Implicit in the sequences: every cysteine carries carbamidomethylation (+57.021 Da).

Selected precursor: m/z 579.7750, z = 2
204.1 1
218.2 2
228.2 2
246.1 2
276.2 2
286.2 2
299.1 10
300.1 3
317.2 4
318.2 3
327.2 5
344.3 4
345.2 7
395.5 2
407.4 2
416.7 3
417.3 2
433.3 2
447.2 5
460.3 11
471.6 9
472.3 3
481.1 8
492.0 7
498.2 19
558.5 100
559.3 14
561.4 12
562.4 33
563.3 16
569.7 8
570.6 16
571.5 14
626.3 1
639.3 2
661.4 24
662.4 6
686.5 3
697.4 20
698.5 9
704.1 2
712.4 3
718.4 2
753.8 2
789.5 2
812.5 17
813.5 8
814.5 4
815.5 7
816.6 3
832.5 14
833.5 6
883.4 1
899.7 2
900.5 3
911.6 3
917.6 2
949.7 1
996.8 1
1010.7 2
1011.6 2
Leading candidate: YYK(carb)VDENGK - fairly confident
Monoisotopic mass: 1157.5353 Da
Error: +0.1 ppm
Backbone bonds with an ion: 5 of 8
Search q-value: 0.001
What each peak is: 299.1: a2 or b4 2+; 318.2: y3; 327.2: b2; 498.2: b3; 562.4: y5; 563.3: y5 isotope; 570.6: parent-H2O 2+; 661.4: y6; 662.4: y6 isotope; 712.4: b5; 815.5: y7-NH3; 816.6: y7-NH3 isotope; 832.5: y7; 833.5: y7 isotope

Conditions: Species in the dataset: Homo sapiens and Mus musculus. The sample: method: CID, ion trap MS/MS peak list (MaxQuant). Proteolysis: trypsin. MS2 resolution: low (0.5 m/z tolerance).